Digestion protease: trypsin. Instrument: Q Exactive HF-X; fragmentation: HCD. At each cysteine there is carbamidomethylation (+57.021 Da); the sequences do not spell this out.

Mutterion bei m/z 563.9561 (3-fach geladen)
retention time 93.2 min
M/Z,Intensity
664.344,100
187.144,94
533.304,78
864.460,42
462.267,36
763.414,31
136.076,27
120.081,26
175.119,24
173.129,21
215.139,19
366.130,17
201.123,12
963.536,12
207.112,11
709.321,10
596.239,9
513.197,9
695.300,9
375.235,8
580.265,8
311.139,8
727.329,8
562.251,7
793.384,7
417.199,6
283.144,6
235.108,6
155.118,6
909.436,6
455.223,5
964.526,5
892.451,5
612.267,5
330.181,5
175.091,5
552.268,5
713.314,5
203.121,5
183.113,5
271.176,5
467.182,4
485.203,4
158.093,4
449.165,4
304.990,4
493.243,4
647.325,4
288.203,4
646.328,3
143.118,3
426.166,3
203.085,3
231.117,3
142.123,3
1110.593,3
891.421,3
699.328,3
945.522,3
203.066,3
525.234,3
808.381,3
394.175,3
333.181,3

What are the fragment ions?
175.119 [y1 +R] | 288.203 [y2 +L] | 375.235 [y3 +S] | 462.267 [y4 +S] | 533.304 [y5 +A] | 664.344 [y6 +M] | 763.414 [y7 +V] | 864.460 [y8 +T] | 963.536 [y9 +V] | 1110.593 [y10 +F] | 215.139 [b2 +TI] | 417.199 [b4 +SD] | 580.265 [b5 +Y] | 727.329 [b6 +F] | 158.093 [y1-NH3] | 271.176 [y2-NH3] | 646.328 [y6-H2O] | 945.522 [y9-H2O] | 562.251 [b5-H2O] | 709.321 [b6-H2O] | 808.381 [b7-H2O] | 909.436 [b8-H2O] | 187.144 [a2] | 552.268 [a5] | 173.129 [IS-CO internal] | 175.091 [MA-CO internal] | 183.113 [IS-H2O internal] | 201.123 [IS internal] | 203.066 [SD internal] | 203.085 [MA internal] | 203.121 [VM-CO internal] | 231.117 [VM internal] | 283.144 [YF-CO internal] | 311.139 [YF internal] | 366.130 [SDY internal] | 426.166 [DYF internal] | 513.197 [SDYF internal] | 525.234 [DYFV internal] | 120.081 [imm F] | 136.076 [imm Y]

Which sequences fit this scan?
TISDYFVTVMASSLR, 0.99